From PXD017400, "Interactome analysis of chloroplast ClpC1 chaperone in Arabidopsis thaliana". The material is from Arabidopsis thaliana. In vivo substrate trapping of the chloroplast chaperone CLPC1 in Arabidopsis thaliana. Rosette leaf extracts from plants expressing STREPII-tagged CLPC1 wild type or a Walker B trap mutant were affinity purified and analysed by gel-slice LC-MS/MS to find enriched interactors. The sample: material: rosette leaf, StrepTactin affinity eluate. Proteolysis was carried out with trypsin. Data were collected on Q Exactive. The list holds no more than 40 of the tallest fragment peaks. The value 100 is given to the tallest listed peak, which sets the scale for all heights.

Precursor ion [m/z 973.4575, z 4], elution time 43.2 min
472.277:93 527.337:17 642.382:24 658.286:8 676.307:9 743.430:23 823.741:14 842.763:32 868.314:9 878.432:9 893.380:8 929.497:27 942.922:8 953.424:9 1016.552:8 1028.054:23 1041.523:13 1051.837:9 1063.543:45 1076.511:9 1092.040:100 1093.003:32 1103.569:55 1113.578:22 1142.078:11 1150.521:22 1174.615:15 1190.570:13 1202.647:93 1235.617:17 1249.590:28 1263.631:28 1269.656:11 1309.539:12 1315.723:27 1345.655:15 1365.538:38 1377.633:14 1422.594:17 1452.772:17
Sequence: EMSKAESETGEEGPM[+15.9949]VTE[+57.0215]SDIQHIVSSWTGIPVEK (confidence 0.15) / EMSKAESETGEEGPM[+15.9949]VTESD[+57.0215]IQHIVSSWTGIPVEK (confidence 0.10) / EMSKAESETGEEGPM[+15.9949]VTESDIQH[+57.0215]IVSSWTGIPVEK (confidence 0.05)
Precursor neutral mass: 3889.801 Da
Fragment assignments (best match):
472.277 93 y4
527.337 17 n/a
642.382 24 y6
658.286 8 b6-H2O
676.307 9 b6
743.430 23 y7
823.741 14 n/a
842.763 32 y22+++
868.314 9 n/a
878.432 9 n/a
893.380 8 n/a
929.497 27 y8
942.922 8 n/a
953.424 9 n/a
1016.552 8 y9
1028.054 23 n/a
1041.523 13 y18++
1051.837 9 n/a
1063.543 45 n/a
1076.511 9 n/a
1092.040 100 y19++
1093.003 32 n/a
1103.569 55 y10
1113.578 22 n/a
1142.078 11 n/a
1150.521 22 n/a
1174.615 15 n/a
1190.570 13 n/a
1202.647 93 y11
1235.617 17 n/a
1249.590 28 n/a
1263.631 28 y22++
1269.656 11 n/a
1309.539 12 n/a
1315.723 27 y12
1345.655 15 n/a
1365.538 38 b13
1377.633 14 n/a
1422.594 17 n/a
1452.772 17 y13